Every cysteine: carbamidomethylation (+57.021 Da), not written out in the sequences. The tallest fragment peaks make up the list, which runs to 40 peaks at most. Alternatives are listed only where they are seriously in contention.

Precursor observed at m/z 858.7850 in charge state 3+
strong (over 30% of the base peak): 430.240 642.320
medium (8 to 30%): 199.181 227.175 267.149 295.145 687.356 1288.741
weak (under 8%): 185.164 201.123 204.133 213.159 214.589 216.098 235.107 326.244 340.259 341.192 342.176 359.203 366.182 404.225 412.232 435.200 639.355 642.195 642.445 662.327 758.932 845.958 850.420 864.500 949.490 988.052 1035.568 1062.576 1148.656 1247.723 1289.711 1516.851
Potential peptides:
* FFASFGNLSSPTAVLGNPKVQAHGK, near certain, 99%
Modified residues: none; Precursor error: -2.3 ppm; Intensity explained: 22%; Bonds covered: 13 of 24; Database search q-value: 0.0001; Measured neutral mass: 2573.333 Da
Peak identities:
- a2, 267.149
- b2, 295.145
- y10, 1035.568
- y11, 1148.656
- y8, 864.500
- y15, 1516.851
- y17²⁺, 845.958
- y2, 204.133
- b4-H2O, 435.200
- y12, 1247.723
- b3, 366.182
- y6, 639.355
- y3, 341.192
- y15²⁺, 758.932
- y4, 412.232
- y20²⁺, 988.052

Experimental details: Sample from Taeniopygia guttata. Conditions of this sample: run type: fraction series; extract: RIPA buffer protein extract, SDS-PAGE in-gel tryptic digest. Digestion: trypsin. Fragmentation was carried out by HCD, with Q Exactive as the instrument.